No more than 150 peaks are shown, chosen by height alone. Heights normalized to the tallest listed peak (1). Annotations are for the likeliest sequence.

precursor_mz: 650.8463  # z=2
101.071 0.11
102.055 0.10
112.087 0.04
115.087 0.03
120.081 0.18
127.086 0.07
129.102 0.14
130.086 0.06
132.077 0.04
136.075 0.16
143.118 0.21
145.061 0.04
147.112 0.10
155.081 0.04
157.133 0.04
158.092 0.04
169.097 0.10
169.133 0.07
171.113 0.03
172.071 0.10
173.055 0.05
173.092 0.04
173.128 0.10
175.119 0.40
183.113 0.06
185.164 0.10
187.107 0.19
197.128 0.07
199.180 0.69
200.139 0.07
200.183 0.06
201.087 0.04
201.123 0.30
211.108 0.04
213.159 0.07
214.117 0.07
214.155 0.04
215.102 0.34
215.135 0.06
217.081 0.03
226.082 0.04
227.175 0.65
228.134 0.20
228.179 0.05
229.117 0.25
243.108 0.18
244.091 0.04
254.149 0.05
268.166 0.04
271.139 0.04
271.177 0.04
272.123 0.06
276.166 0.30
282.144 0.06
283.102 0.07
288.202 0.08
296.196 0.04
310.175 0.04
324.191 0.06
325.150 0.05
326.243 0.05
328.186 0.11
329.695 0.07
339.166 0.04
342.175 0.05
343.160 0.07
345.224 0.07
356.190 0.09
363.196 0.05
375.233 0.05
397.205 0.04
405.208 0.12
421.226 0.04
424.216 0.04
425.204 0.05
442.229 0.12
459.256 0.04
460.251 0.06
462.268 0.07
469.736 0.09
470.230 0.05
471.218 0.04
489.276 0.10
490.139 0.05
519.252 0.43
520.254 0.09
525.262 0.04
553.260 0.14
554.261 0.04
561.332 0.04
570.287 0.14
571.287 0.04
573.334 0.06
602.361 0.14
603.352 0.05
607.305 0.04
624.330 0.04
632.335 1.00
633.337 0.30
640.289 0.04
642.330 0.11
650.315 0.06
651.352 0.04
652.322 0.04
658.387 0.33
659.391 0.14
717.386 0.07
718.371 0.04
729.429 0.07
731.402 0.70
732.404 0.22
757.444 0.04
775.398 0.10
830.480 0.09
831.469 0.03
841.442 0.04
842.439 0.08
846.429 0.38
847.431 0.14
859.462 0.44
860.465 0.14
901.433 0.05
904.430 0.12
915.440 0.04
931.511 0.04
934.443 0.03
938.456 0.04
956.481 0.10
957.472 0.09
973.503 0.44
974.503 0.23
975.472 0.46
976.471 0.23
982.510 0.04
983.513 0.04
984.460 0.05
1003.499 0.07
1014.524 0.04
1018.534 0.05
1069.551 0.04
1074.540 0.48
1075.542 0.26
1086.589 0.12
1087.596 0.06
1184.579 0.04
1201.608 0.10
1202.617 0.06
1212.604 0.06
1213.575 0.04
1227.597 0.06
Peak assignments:
632.335 → y5
731.402 → y6
973.503 → y8
859.462 → y7
519.252 → y4
175.119 → y1
215.102 → b2
633.337 → y5 isotope
276.166 → y2
974.503 → y8 isotope
732.404 → y6 isotope
187.107 → a2
553.260 → b5-NH3
570.287 → b5
860.465 → y7 isotope
1086.589 → y9
442.229 → b4
405.208 → y3
328.186 → b3
642.330 → precursor-NH3 2+
101.071 → immonium Q
1201.608 → y10
102.055 → immonium E
956.481 → y8-NH3
356.190 → LNQ internal
520.254 → y4 isotope
842.439 → y7-NH3
343.160 → DLN internal
1202.617 → y10 isotope
1087.596 → y9 isotope
342.175 → NQV internal
425.204 → b4-NH3
471.218 → DLNQ internal
554.261 → b5-NH3 isotope
424.216 → b4-H2O
158.092 → y1-NH3
421.226 → y7-H2O 2+
310.175 → b3-H2O
571.287 → b5 isotope
1184.579 → y10-NH3
112.087 → immonium R-NH3
Peptide call: VDLNQVLNETR 0.99
Modified residues: none
Molecular formula: C54H93N17O20
Calculated mass: 1299.6783 Da
Precursor mass error: -0.2 ppm
Backbone bonds with an ion: 10 of 10
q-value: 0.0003
Measured neutral mass: 1299.678 Da

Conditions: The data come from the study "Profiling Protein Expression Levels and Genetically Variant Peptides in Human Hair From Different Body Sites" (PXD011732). The sample under study is from Homo sapiens. Digested with trypsin. MS2 spectra: HCD, acquired on Q Exactive.